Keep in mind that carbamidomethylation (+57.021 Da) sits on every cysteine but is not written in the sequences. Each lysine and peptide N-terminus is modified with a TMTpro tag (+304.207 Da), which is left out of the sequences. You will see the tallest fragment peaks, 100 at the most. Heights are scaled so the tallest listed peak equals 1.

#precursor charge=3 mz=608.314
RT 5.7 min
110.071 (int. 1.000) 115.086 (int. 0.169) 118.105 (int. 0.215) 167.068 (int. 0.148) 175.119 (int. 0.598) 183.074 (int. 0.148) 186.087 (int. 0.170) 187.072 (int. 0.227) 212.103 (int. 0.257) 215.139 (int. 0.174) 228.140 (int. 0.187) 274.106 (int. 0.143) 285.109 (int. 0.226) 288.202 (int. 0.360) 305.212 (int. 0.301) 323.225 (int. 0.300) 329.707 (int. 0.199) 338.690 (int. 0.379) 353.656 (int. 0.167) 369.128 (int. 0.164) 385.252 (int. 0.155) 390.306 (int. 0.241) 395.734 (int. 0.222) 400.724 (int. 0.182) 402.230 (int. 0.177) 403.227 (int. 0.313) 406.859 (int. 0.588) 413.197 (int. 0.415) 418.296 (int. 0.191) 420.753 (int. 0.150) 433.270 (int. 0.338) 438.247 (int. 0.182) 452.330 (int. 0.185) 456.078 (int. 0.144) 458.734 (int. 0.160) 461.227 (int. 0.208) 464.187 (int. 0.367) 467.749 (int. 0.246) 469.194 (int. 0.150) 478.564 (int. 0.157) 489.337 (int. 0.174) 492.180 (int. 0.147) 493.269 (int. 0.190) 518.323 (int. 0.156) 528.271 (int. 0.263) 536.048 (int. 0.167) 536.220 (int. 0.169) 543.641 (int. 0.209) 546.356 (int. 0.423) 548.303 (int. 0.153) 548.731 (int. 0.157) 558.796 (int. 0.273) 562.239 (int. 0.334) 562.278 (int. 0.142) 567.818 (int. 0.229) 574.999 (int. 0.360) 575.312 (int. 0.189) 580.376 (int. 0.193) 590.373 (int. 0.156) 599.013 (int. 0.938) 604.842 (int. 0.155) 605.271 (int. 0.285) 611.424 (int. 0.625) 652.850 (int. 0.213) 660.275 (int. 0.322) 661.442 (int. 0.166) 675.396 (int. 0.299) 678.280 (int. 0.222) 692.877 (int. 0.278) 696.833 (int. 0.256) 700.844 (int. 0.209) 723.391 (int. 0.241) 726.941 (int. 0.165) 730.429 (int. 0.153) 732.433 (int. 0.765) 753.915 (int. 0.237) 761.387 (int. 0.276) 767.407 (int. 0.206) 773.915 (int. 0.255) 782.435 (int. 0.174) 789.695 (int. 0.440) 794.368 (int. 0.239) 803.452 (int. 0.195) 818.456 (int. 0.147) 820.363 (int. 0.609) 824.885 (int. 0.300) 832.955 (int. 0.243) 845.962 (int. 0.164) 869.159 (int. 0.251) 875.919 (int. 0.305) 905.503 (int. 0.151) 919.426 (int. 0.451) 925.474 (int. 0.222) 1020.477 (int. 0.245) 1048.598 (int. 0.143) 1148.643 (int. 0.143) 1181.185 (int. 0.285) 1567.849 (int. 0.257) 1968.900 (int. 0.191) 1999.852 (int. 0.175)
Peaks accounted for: 175.119 = y1, 403.227 = y3, 678.280 = y5, 820.363 = y7, 919.426 = y8, 1020.477 = y9, 418.296 = b1, 489.337 = b2, 546.356 = b3, 675.396 = b4, 803.452 = b6, 660.275 = y5-H2O, 390.306 = a1, 305.212 = intact tag
Candidate: LAGEGATVAACDLDR
P(correct): 0.98
Elemental formula: C69[13C]7H128N20[15N]2O27S | Calculated monoisotopic mass: 1821.9216 Da | Bonds covered: 10 of 14 | Protein: (3R)-3-hydroxyacyl-CoA dehydrogenase (HSD17B8, Q92506) | Residues: 31-45 | Precursor neutral mass: 1821.920 Da | Stretches of unproven order: G5-A6, C11-D12, L13-D14

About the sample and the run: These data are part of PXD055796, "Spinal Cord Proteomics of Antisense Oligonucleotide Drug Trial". The specimen is from Homo sapiens. Sample conditions: run type: fraction series; material: spinal cord tissue; extract: high-pH reversed-phase peptide fraction; fraction: 54. The enzyme used for digestion was trypsin. Spectra were acquired by HCD fragmentation; the instrument was Orbitrap Astral.